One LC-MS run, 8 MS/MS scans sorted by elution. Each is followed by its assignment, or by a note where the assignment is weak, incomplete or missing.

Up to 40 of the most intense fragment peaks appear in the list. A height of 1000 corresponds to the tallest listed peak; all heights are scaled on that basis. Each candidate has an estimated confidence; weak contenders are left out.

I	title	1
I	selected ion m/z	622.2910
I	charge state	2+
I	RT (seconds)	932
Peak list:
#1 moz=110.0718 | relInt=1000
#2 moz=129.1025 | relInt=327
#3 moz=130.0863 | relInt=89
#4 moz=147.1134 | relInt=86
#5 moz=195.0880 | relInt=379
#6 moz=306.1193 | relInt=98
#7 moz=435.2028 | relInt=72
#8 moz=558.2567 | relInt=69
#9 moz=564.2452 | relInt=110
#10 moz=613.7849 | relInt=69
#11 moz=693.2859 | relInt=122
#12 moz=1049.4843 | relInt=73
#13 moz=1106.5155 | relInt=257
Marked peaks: 147.11 = y1 +K; 435.20 = y3 +C[Carbamidomethyl]Q; 564.25 = y4 +E; 693.29 = y5 +E; 1106.52 = y9; 195.09 = b2 +HG; 129.10 = y1-H2O; 130.09 = y1-NH3; 306.12 = b3-H2O; 110.07 = imm(H)
Proposed peptides:
1. HGEKVEEC[Carbamidomethyl]QK | 99%
Precursor mass error: +0.9 ppm
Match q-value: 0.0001
Neutral mass: 1242.567 Da
Order taken from the database: E3-V5, C8-Q9

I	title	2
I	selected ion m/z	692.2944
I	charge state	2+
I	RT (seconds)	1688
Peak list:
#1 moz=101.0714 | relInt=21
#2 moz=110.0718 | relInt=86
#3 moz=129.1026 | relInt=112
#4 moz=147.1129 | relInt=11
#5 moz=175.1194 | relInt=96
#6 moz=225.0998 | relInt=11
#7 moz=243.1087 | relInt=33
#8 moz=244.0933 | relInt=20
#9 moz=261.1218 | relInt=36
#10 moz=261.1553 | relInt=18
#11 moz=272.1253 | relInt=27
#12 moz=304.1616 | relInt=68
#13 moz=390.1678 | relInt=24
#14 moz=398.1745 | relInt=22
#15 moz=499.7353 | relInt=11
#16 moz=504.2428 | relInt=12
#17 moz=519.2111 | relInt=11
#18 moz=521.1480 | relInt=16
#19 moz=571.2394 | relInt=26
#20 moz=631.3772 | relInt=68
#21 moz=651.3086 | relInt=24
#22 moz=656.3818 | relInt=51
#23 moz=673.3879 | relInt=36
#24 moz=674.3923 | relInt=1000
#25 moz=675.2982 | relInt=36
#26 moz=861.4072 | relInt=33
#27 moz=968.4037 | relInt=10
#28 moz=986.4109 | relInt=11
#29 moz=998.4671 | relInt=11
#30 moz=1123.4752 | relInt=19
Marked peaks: 261.12 = y2 +QN; 398.17 = y3 +H; 986.41 = b8; 1123.48 = b9 +H; 243.11 = y2-H2O; 244.09 = y2-NH3; 968.40 = b8-H2O; 101.07 = imm(Q); 110.07 = imm(H)
Proposed peptides:
1. KSC[Carbamidomethyl]C[Carbamidomethyl]SYISHQN | 60%
Neutral mass: 1382.574 Da

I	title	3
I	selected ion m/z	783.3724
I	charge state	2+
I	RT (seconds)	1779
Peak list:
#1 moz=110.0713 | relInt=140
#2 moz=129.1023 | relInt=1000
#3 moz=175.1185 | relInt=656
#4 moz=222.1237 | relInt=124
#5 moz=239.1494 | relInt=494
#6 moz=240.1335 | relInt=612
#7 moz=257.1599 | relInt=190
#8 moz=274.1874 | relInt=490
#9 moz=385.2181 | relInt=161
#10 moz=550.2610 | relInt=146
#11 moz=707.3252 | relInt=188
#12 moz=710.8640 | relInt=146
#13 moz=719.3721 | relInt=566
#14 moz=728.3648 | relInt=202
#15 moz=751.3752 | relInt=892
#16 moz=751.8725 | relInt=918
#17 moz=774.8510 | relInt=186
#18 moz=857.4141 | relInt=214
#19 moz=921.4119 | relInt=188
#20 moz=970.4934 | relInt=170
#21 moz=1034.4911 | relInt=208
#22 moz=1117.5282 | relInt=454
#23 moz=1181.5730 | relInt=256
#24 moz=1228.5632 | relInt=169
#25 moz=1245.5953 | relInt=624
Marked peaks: 175.12 = y1 +R; 274.19 = y2 +V; 550.26 = y4 +M[Oxidation]E; 921.41 = y7 +ENQ; 1034.49 = y8 +L; 257.16 = b2 +KQ; 385.22 = b3 +Q; 728.36 = y6-CH4SO; 857.41 = y7-CH4SO; 970.49 = y8-CH4SO; 1117.53 = y9-CH4SO; 239.15 = b2-H2O; 240.13 = b2-NH3; 1228.56 = b10-CH4SO; 751.38 = precursor-CH4SO++; 751.87 = precursor-CH4SO++ iso1
Proposed peptides:
1. KQQM[Oxidation]LENQM[Oxidation]EVR | 99%
Precursor mass error: -2.2 ppm
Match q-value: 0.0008
Neutral mass: 1564.730 Da
Order taken from the database: K1-Q2, E6-Q8, M9-E10

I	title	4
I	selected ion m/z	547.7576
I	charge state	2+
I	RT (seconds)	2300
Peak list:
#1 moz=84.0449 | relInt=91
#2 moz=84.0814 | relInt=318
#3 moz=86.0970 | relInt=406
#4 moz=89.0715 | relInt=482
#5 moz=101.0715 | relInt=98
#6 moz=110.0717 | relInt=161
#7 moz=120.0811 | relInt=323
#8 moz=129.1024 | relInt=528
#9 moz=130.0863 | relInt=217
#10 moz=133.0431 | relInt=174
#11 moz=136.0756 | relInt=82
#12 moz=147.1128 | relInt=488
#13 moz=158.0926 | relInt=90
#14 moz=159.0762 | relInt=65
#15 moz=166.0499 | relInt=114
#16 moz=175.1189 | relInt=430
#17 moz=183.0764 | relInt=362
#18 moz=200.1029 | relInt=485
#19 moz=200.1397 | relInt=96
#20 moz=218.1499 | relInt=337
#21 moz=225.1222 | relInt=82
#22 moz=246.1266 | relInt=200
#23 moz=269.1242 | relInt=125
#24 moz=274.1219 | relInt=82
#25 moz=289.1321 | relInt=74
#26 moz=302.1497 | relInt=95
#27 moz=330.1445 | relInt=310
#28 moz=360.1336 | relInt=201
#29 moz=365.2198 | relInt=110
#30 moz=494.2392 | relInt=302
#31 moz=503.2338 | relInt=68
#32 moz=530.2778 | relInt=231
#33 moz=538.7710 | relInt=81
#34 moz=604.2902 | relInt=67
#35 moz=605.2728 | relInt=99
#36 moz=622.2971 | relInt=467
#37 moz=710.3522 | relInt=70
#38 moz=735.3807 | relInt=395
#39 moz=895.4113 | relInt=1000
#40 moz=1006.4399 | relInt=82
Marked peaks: 175.12 = y1 +R; 494.24 = y4 +SMT; 622.30 = y5 +Q; 735.38 = y6 +I; 895.41 = y7 +C[Carbamidomethyl]; 200.10 = b2 +AQ; 360.13 = b3 +C[Carbamidomethyl]; 158.09 = y1-NH3; 604.29 = y5-H2O; 605.27 = y5-NH3; 1006.44 = y8-NH3; 503.23 = y8-H2O++; 183.08 = b2-NH3; 246.13 = internal C[Carbamidomethyl]I-CO; 274.12 = internal C[Carbamidomethyl]I; 84.04 = imm(Q-NH3); 86.10 = imm(L/I); 101.07 = imm(Q); 133.04 = imm(C(cam))
Proposed peptides:
1. AQC[Carbamidomethyl]IQSMTR | 99%
Precursor mass error: -0.2 ppm
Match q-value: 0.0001
Neutral mass: 1093.501 Da
Order taken from the database: A1-Q2, S6-T8

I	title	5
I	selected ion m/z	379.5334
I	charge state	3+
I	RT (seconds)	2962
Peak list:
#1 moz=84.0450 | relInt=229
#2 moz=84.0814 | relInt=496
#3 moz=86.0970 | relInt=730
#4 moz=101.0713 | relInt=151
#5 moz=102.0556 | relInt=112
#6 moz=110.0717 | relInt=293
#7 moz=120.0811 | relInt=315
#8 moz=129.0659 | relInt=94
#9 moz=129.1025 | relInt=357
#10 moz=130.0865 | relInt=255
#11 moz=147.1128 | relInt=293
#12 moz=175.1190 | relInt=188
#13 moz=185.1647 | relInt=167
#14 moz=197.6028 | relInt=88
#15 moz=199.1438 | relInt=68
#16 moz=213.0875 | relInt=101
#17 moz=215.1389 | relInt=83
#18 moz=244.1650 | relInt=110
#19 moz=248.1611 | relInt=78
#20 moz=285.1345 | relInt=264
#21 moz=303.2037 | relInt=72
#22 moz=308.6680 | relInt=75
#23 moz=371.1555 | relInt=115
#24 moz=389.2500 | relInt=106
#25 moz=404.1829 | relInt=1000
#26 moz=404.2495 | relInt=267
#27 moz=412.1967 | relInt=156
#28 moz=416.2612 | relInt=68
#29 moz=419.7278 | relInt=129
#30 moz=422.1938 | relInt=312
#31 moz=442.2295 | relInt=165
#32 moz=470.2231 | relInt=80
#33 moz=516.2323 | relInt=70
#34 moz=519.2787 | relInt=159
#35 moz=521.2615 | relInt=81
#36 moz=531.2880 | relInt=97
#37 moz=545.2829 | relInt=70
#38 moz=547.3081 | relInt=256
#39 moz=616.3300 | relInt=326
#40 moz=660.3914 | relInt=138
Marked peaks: 147.11 = y1 +K; 303.20 = y3 +GV; 404.25 = y4 +T; 519.28 = y5 +D; 616.33 = y6 +P; 308.67 = y6++; 285.13 = b2 +HF; 422.19 = b3 +H; 521.26 = b4 +V; 129.10 = y1-H2O; 130.09 = y1-NH3; 404.18 = b3-H2O; 213.09 = internal PD; 371.16 = internal PDTG; 470.22 = internal PDTGV; 84.08 = imm(K-NH3); 110.07 = imm(H); 120.08 = imm(F)
Proposed peptides:
1. HFHVPDTGVK | 99%
Precursor mass error: +0.8 ppm
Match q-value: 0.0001
Neutral mass: 1135.578 Da
Order taken from the database: H1-F2, G8-V9

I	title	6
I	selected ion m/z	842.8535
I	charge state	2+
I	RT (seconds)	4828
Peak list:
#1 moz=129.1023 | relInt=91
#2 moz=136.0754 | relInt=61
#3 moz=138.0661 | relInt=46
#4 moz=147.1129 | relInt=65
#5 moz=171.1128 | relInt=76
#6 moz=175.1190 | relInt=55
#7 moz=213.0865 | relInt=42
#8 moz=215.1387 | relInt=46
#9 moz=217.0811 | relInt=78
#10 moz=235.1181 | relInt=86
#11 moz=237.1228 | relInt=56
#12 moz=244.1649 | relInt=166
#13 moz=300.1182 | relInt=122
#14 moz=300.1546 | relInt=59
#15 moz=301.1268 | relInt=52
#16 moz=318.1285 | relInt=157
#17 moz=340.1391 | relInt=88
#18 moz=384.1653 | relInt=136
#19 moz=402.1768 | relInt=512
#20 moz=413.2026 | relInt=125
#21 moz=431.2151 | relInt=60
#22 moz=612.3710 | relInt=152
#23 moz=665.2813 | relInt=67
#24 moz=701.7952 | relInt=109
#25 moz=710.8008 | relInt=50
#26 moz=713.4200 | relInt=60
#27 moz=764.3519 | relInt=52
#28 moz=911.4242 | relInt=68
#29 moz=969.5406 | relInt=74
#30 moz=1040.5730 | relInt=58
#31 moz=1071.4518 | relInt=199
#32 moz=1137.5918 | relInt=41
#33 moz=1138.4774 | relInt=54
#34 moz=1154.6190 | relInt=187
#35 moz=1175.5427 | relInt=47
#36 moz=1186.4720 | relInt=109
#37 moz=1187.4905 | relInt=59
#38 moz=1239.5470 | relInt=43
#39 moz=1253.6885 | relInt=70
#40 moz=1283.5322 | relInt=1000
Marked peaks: 175.12 = y1 +R; 665.28 = y5; 764.35 = y6 +V; 911.42 = y7 +F; 1071.45 = y8 +C[Carbamidomethyl]; 1186.47 = y9 +D; 1283.53 = y10 +P; 710.80 = y11++ +H; 402.18 = b3 +TYH; 701.80 = y11-H2O++; 384.17 = b3-H2O; 237.12 = a2; 171.11 = internal AV; 213.09 = internal PD; 235.12 = internal HP; 301.13 = internal YH; 136.08 = imm(Y)
Proposed peptides:
1. TYHPDC[Carbamidomethyl]FVC[Carbamidomethyl]AVC[Carbamidomethyl]R | 99%
Precursor mass error: -1.9 ppm
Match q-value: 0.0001
Neutral mass: 1683.692 Da
Order taken from the database: T1-Y2, C9-C12

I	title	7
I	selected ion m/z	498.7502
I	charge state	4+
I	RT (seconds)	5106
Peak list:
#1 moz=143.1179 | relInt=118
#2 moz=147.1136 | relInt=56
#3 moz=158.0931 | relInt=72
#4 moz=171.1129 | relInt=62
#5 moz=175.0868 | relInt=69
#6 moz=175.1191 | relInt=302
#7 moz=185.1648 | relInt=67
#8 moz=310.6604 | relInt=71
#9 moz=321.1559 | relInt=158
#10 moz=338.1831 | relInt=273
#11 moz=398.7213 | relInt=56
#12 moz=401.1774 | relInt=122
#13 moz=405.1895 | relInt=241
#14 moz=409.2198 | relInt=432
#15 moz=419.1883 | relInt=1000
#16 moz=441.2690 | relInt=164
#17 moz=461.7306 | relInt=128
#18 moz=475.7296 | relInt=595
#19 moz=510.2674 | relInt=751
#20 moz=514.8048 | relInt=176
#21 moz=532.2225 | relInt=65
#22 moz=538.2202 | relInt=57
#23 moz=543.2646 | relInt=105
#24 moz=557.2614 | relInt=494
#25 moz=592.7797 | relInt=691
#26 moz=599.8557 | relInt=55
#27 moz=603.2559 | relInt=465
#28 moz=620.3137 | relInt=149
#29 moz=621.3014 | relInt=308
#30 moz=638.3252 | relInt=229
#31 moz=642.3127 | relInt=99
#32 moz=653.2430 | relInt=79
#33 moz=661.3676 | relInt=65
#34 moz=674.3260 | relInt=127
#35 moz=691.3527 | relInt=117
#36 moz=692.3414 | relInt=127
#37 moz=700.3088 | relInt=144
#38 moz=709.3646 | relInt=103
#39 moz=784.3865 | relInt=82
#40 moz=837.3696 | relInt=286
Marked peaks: 175.12 = y1 +R; 338.18 = y2 +Y; 409.22 = y3 +A; 510.27 = y4 +T; 638.33 = y5 +Q; 709.36 = y6 +A; 401.18 = b3 +RED; 532.22 = b4 +M; 603.26 = b5 +A; 700.31 = b6 +P; 837.37 = b7 +H; 419.19 = b7++; 475.73 = b8++ +I; 557.26 = b9++ +Y; 592.78 = b10++ +A; 642.31 = b11++ +V; 158.09 = y1-NH3; 321.16 = y2-NH3; 620.31 = y5-H2O; 621.30 = y5-NH3; 310.66 = y5-H2O++; 691.35 = y6-H2O; 692.34 = y6-NH3; 143.12 = internal AV-CO; 171.11 = internal AV
Proposed peptides:
1. REDMAPHIYAVAQTAYR | 99%
Precursor mass error: +1.7 ppm
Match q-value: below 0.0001
Neutral mass: 1990.972 Da
Order taken from the database: R1-D3

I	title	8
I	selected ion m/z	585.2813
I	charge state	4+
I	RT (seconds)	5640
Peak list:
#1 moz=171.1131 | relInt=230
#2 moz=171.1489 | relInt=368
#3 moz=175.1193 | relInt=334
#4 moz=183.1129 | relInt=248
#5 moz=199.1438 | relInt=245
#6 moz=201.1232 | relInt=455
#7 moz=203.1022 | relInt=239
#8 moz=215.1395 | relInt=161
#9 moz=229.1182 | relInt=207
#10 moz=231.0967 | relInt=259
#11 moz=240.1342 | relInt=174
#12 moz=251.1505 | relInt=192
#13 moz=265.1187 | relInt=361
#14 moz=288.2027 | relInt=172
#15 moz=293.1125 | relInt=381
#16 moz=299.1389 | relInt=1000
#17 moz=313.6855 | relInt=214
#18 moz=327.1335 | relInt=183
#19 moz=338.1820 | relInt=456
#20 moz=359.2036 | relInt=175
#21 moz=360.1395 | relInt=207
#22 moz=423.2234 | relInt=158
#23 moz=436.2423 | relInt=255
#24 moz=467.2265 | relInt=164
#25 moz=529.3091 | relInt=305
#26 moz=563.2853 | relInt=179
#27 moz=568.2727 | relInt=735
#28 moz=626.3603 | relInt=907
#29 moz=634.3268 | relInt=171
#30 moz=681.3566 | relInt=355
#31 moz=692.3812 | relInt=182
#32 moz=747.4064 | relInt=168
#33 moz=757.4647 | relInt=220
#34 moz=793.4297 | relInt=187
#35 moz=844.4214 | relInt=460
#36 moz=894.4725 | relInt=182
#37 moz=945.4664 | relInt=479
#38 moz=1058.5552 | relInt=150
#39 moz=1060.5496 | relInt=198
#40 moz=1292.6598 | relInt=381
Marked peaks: 175.12 = y1 +R; 338.18 = y2 +Y; 467.23 = y3 +E; 568.27 = y4 +T; 681.36 = y5 +L; 844.42 = y6 +Y; 945.47 = y7 +T; 1058.56 = y8 +L; 1292.66 = y10 +PH; 327.13 = b2 +YY; 299.14 = a2
Proposed peptides:
1. YYEVSM[Oxidation]EKPHLTYLTEYR | 99%
Precursor mass error: -1.1 ppm
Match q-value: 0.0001
Neutral mass: 2337.096 Da
Order taken from the database: E3-K8, P9-H10

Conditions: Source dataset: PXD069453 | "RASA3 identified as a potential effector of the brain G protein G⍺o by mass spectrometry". Organism(s): Mus musculus. Conditions of this sample: material: whole brain lysate immunoprecipitate; treatment: control IgG IP; extract: gel plug in-gel tryptic digest. The digestion used trypsin. Instrument: Q Exactive Plus.